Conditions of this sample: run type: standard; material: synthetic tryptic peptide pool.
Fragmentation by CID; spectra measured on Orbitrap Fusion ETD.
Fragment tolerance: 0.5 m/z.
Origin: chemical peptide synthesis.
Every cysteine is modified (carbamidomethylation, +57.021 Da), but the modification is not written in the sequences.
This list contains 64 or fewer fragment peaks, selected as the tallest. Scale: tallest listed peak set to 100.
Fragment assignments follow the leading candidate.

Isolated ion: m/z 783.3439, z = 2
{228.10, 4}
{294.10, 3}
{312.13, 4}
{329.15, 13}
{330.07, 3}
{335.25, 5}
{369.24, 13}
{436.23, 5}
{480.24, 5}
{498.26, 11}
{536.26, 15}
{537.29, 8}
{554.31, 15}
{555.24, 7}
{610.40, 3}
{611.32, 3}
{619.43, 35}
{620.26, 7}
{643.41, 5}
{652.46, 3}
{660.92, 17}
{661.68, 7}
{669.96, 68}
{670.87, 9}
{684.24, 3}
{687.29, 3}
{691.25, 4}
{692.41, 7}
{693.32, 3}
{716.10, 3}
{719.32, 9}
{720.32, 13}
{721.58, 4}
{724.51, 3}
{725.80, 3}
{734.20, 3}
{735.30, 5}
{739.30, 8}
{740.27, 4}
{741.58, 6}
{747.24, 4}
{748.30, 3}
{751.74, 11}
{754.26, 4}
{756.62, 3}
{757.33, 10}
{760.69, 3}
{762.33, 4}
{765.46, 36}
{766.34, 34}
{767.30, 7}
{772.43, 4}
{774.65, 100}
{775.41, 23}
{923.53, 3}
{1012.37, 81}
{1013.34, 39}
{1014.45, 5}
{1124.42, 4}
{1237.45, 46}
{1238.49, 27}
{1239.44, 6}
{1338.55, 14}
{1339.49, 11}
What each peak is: 757.33 = y6 | 1012.37 = y9 | 1237.45 = y11 | 619.43 = y11 2+ | 1338.55 = y12 | 669.96 = y12 2+ | 228.10 = b2 | 329.15 = b3 | 554.31 = b5 | 923.53 = b9 | 739.30 = y6-H2O | 660.92 = y12-H2O 2+ | 312.13 = b3-NH3 | 536.26 = b5-H2O | 691.25 = b7-NH3 | 774.65 = precursor-H2O 2+ | 1013.34 = y9 M+1 | 1238.49 = y11 M+1 | 1339.49 = y12 M+1
Match: VQTPQPGTNDENEH (highly likely)
PTMs: none
Elemental formula: C63H96N20O27
Matched intensity: 62%
Backbone bonds with an ion: 5 of 13
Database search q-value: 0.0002
Measured neutral mass: 1564.673 Da
Order not fixed by the main ion series: V1-Q2, P4-Q5, P6-T8, D10-H14